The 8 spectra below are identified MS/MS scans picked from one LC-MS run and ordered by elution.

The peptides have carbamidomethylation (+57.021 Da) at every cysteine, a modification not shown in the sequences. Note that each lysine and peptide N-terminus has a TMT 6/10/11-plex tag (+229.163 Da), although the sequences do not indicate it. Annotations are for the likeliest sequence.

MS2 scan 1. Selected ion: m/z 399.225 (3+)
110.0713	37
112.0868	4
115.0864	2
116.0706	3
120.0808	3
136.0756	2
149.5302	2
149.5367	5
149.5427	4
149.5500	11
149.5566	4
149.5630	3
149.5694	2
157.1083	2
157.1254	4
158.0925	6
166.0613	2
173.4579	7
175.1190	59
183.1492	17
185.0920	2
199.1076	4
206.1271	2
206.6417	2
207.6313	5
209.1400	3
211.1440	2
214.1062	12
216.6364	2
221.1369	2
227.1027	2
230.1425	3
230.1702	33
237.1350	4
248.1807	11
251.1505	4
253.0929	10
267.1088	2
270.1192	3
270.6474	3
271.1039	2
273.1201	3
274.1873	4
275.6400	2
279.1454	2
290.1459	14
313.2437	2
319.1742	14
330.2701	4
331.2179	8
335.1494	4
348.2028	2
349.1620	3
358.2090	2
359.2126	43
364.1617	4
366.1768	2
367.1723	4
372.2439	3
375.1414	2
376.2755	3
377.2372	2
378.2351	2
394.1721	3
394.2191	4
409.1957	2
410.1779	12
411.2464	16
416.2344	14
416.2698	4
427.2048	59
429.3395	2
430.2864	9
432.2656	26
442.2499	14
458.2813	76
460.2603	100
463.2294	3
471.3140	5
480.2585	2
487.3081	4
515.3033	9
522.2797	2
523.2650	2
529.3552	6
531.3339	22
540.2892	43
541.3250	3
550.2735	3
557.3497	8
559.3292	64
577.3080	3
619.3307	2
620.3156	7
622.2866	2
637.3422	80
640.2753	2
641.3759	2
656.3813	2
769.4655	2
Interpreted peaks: 175.1190 is y1 +R | 290.1459 is y2 +D | 427.2048 is y3 +H | 214.1062 is y3^2 | 540.2892 is y4 +I | 270.6474 is y4^2 | 637.3422 is y5 +P | 319.1742 is y5^2 | 359.2126 is b1 +E | 460.2603 is b2 +T | 559.3292 is b3 +V | 656.3813 is b4 +P | 769.4655 is b5 +I | 157.1083 is y1-H2O | 158.0925 is y1-NH3 | 273.1201 is y2-NH3 | 409.1957 is y3-H2O | 410.1779 is y3-NH3 | 522.2797 is y4-H2O | 523.2650 is y4-NH3 | 619.3307 is y5-H2O | 620.3156 is y5-NH3 | 442.2499 is b2-H2O | 331.2179 is a1 | 432.2656 is a2 | 531.3339 is a3 | 183.1492 is internal-PI-CO | 211.1440 is internal-PI | 251.1505 is internal-IH | 253.0929 is internal-HD | 348.2028 is internal-PIH | 366.1768 is internal-IHD | 463.2294 is internal-PIHD | 110.0713 is immonium H | 112.0868 is immonium R-NH3 | 230.1702 is intact tag
Peptide candidates:
* ETVPIHDR: almost certain

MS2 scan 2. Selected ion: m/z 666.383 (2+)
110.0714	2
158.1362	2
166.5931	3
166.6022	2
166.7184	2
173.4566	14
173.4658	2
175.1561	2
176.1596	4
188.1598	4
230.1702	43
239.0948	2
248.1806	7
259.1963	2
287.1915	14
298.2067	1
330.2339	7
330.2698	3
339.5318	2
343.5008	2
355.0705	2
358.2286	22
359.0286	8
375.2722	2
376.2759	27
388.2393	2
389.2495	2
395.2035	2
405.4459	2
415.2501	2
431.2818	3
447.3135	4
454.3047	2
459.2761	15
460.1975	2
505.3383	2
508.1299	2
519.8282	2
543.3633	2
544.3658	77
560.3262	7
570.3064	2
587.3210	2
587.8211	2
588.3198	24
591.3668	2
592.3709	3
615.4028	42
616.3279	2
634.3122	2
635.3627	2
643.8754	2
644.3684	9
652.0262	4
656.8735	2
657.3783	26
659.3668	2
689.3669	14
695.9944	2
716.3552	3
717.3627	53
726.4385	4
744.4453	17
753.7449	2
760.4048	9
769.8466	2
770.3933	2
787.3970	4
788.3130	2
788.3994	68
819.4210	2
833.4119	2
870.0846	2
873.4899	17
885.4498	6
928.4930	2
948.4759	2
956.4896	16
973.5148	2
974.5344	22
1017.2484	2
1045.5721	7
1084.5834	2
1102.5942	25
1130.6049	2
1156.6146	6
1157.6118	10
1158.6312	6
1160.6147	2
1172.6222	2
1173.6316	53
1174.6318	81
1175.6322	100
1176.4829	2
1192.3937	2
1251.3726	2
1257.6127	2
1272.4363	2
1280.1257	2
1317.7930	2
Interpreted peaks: 376.2759 is y1 +K | 447.3135 is y2 +A | 544.3658 is y3 +P | 615.4028 is y4 +A | 744.4453 is y5 +E | 873.4899 is y6 +E | 974.5344 is y7 +T | 1045.5721 is y8 +A | 287.1915 is b1 +G | 358.2286 is b2 +A | 459.2761 is b3 +T | 588.3198 is b4 +E | 717.3627 is b5 +E | 788.3994 is b6 +A | 885.4498 is b7 +P | 956.4896 is b8 +A | 726.4385 is y5-H2O | 570.3064 is b4-H2O | 770.3933 is b6-H2O | 259.1963 is a1 | 330.2339 is a2 | 431.2818 is a3 | 560.3262 is a4 | 689.3669 is a5 | 760.4048 is a6 | 928.4930 is a8 | 657.3783 is parent-H2O^2 | 230.1702 is intact tag
Peptide candidates:
* GATEEAPAK: almost certain

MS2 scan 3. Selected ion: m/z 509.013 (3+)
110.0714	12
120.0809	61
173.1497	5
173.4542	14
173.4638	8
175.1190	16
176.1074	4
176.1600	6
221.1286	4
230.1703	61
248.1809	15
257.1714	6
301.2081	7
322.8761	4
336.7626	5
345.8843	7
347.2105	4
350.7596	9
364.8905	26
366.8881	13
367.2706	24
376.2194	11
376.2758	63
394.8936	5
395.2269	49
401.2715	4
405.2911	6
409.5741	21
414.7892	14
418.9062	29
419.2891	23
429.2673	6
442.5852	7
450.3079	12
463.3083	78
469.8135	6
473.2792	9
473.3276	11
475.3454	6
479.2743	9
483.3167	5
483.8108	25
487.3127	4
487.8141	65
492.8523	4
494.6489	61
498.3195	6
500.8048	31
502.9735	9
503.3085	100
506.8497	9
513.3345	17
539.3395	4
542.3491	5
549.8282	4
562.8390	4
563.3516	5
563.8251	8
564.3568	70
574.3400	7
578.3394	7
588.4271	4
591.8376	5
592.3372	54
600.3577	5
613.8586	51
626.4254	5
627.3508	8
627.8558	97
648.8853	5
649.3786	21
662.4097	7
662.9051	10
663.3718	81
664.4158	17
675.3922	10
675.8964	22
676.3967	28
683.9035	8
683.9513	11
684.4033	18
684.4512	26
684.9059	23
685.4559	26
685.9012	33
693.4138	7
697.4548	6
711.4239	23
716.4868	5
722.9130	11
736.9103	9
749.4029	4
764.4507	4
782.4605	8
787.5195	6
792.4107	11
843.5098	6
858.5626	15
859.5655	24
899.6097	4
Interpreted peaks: 376.2758 is y1 +K | 513.3345 is y2 +H | 257.1714 is y2^2 | 626.4254 is y3 +L | 697.4548 is y4 +A | 350.7596 is b2^2 +KL | 414.7892 is b3^2 +Q | 899.6097 is b4 +A | 450.3079 is b4^2 | 506.8497 is b5^2 +L | 110.0714 is immonium H | 230.1703 is intact tag
Peptide candidates:
* KLQALHK: highly likely

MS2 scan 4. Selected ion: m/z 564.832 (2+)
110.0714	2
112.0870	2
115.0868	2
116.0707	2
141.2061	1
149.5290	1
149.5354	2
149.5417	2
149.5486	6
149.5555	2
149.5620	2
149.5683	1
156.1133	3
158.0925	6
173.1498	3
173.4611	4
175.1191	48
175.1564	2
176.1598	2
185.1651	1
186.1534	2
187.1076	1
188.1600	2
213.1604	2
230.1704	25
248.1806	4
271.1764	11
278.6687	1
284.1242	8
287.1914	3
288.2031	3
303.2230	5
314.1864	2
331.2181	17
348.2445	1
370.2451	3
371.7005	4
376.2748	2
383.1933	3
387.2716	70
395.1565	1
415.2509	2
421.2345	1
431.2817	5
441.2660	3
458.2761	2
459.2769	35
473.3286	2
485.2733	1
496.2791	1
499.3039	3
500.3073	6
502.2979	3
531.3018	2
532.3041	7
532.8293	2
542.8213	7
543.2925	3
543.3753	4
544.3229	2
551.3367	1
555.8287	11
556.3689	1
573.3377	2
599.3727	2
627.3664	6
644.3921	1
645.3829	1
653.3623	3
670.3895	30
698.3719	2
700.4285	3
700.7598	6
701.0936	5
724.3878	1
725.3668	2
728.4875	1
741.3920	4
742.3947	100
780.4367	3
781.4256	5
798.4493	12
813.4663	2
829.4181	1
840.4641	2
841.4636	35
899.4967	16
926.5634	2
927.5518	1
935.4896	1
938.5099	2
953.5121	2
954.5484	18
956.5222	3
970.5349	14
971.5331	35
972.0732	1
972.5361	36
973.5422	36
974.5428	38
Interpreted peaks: 175.1191 is y1 +R | 288.2031 is y2 +L | 387.2716 is y3 +V | 502.2979 is y4 +D | 573.3377 is y5 +A | 670.3895 is y6 +P | 798.4493 is y7 +Q | 331.2181 is b1 +T | 459.2769 is b2 +Q | 627.3664 is b4 +PA | 742.3947 is b5 +D | 841.4636 is b6 +V | 954.5484 is b7 +L | 158.0925 is y1-NH3 | 271.1764 is y2-NH3 | 370.2451 is y3-NH3 | 485.2733 is y4-NH3 | 653.3623 is y6-NH3 | 780.4367 is y7-H2O | 781.4256 is y7-NH3 | 441.2660 is b2-H2O | 724.3878 is b5-H2O | 725.3668 is b5-NH3 | 303.2230 is a1 | 431.2817 is a2 | 599.3727 is a4 | 813.4663 is a6 | 555.8287 is parent-H2O^2 | 185.1651 is internal-VL-CO | 213.1604 is internal-VL | 284.1242 is internal-PAD | 383.1933 is internal-PADV | 496.2791 is internal-PADVL | 112.0870 is immonium R-NH3 | 230.1704 is intact tag
Peptide candidates:
* TQPADVLR: almost certain

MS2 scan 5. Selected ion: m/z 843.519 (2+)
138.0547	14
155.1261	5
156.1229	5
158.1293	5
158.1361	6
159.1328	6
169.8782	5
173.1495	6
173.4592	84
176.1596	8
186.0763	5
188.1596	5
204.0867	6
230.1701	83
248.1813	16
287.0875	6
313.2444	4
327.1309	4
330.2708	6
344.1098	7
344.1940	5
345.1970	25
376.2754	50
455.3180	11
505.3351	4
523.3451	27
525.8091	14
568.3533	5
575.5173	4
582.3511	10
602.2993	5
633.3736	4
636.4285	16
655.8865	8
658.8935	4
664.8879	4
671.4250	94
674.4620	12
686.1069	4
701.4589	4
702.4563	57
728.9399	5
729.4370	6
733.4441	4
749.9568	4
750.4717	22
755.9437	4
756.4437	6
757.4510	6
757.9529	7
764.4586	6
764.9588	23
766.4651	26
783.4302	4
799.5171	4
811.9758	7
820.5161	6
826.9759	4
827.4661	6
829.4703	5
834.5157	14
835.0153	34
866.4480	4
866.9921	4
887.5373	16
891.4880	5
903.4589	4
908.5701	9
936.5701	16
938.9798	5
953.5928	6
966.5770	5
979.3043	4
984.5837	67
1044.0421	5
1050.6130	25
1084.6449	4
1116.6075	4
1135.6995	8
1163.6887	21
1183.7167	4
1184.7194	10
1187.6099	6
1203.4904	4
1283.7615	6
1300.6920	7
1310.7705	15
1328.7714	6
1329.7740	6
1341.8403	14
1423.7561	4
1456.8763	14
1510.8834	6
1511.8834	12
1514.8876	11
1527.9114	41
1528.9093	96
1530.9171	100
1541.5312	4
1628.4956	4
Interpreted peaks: 376.2754 is y1 +K | 523.3451 is y2 +F | 636.4285 is y3 +I | 750.4717 is y4 +N | 887.5373 is y5 +H | 984.5837 is y6 +P | 1341.8403 is y7 +K | 671.4250 is y7^2 | 345.1970 is b1 +D | 702.4563 is b2 +K | 799.5171 is b3 +P | 936.5701 is b4 +H | 1050.6130 is b5 +N | 525.8091 is b5^2 | 1163.6887 is b6 +I | 582.3511 is b6^2 | 1310.7705 is b7 +F | 655.8865 is b7^2 | 505.3351 is y2-H2O | 733.4441 is y4-NH3 | 674.4620 is a2 | 908.5701 is a4 | 1135.6995 is a6 | 834.5157 is parent-H2O^2 | 835.0153 is parent-NH3^2 | 230.1701 is intact tag
Peptide candidates:
* DKPHNIFK: almost certain

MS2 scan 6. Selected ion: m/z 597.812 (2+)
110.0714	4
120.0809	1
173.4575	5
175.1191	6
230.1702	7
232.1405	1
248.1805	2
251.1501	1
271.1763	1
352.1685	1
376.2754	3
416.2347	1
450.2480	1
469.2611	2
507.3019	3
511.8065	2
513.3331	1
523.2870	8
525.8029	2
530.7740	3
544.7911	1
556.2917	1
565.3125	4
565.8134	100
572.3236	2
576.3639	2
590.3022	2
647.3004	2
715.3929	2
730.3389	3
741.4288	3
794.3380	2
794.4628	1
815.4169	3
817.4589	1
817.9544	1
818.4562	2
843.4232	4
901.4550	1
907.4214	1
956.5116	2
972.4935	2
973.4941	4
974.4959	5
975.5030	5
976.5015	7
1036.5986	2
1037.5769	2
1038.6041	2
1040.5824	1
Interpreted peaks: 175.1191 is y1 +R | 416.2347 is b2 +GE | 647.3004 is b4 +AC | 794.3380 is b5 +M(+15.99) | 907.4214 is b6 +L | 271.1763 is y2-NH3 | 715.3929 is y6-CH4SO | 469.2611 is b3-H2O | 730.3389 is b5-CH4SO | 843.4232 is b6-CH4SO | 956.5116 is b7-CH4SO | 565.8134 is parent-CH4SO^2 | 230.1702 is intact tag
Peptide candidates:
* GEACM(+15.99)LLR: highly likely

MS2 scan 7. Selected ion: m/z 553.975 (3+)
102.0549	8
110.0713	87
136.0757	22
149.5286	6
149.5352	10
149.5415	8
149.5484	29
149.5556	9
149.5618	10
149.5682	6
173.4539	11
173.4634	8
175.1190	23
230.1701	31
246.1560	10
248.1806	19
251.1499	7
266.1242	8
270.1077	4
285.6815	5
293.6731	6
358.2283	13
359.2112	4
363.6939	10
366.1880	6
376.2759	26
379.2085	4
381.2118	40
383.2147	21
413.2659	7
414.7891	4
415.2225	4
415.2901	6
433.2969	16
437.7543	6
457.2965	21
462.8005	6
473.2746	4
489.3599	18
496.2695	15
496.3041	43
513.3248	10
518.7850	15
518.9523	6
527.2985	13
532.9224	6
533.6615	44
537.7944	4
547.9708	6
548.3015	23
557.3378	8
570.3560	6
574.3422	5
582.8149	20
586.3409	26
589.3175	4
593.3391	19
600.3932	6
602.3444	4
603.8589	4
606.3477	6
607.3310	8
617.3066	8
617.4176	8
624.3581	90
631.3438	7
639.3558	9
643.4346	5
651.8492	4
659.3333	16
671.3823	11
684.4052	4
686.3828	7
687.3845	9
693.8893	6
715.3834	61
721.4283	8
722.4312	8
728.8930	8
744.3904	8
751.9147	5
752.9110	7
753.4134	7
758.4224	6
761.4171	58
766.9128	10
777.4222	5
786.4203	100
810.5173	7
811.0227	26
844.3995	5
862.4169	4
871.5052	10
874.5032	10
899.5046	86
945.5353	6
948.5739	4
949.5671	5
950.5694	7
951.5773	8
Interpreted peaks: 175.1190 is y1 +R | 246.1560 is y2 +A | 383.2147 is y3 +H | 496.3041 is y4 +L | 624.3581 is y5 +Q | 761.4171 is y6 +H | 381.2118 is y6^2 | 874.5032 is y7 +L | 437.7543 is y7^2 | 945.5353 is y8 +A | 473.2746 is y8^2 | 537.7944 is y9^2 +E | 651.8492 is y11^2 +VE | 358.2283 is b1 +Q | 457.2965 is b2 +V | 586.3409 is b3 +E | 715.3834 is b4 +E | 786.4203 is b5 +A | 899.5046 is b6 +L | 518.7850 is b7^2 +H | 582.8149 is b8^2 +Q | 639.3558 is b9^2 +L | 366.1880 is y3-NH3 | 607.3310 is y5-NH3 | 744.3904 is y6-NH3 | 687.3845 is a4 | 758.4224 is a5 | 871.5052 is a6 | 547.9708 is parent-H2O^3 | 548.3015 is parent-NH3^3 | 251.1499 is internal-LH | 266.1242 is internal-HQ | 379.2085 is internal-LHQ | 102.0549 is immonium E | 110.0713 is immonium H | 230.1701 is intact tag
Peptide candidates:
* QVEEALHQLHAR: almost certain

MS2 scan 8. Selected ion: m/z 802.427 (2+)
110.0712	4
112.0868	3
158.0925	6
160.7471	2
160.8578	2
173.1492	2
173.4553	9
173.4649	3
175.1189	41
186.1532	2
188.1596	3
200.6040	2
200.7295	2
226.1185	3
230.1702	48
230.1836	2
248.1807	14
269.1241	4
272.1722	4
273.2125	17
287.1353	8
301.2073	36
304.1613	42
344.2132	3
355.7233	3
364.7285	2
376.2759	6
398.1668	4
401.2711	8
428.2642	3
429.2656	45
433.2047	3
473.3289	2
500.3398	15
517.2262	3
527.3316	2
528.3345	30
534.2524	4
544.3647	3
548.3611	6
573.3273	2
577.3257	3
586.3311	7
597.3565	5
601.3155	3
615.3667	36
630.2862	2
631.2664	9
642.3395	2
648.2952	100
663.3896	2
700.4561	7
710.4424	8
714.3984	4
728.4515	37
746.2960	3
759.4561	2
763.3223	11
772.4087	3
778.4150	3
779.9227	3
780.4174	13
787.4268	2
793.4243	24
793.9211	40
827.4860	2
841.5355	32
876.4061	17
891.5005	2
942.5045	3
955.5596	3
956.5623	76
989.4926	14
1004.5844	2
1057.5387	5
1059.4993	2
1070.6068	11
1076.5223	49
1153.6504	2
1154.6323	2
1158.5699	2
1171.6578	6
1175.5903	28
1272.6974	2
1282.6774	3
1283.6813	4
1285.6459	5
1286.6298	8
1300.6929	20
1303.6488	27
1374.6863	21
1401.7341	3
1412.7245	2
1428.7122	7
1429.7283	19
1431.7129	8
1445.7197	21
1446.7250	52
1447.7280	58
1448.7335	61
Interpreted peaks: 175.1189 is y1 +R | 304.1613 is y2 +E | 433.2047 is y3 +E | 534.2524 is y4 +T | 648.2952 is y5 +N | 763.3223 is y6 +D | 876.4061 is y7 +I | 989.4926 is y8 +I | 1076.5223 is y9 +S | 1175.5903 is y10 +V | 1303.6488 is y11 +Q | 301.2073 is b1 +A | 429.2656 is b2 +Q | 528.3345 is b3 +V | 615.3667 is b4 +S | 728.4515 is b5 +I | 841.5355 is b6 +I | 956.5623 is b7 +D | 1070.6068 is b8 +N | 1171.6578 is b9 +T | 1300.6929 is b10 +E | 1429.7283 is b11 +E | 158.0925 is y1-NH3 | 287.1353 is y2-NH3 | 517.2262 is y4-NH3 | 630.2862 is y5-H2O | 631.2664 is y5-NH3 | 746.2960 is y6-NH3 | 1059.4993 is y9-NH3 | 1158.5699 is y10-NH3 | 1285.6459 is y11-H2O | 1286.6298 is y11-NH3 | 597.3565 is b4-H2O | 710.4424 is b5-H2O | 1153.6504 is b9-H2O | 1154.6323 is b9-NH3 | 1282.6774 is b10-H2O | 273.2125 is a1 | 401.2711 is a2 | 500.3398 is a3 | 700.4561 is a5 | 1272.6974 is a10 | 1401.7341 is a11 | 793.4243 is parent-H2O^2 | 793.9211 is parent-NH3^2 | 112.0868 is immonium R-NH3 | 230.1702 is intact tag | 1283.6813 is b10-H2O 13C
Peptide candidates:
* AQVSIIDNTEER: almost certain

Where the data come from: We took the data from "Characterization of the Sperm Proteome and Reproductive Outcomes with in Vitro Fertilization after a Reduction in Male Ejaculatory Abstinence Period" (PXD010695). Sample species: Homo sapiens. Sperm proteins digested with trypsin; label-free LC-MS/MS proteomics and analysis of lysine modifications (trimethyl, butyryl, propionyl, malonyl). Recorded for this sample: material: sperm from semen; clinical group: normal. The proteins had been digested by trypsin. Measured on Orbitrap Fusion (HCD).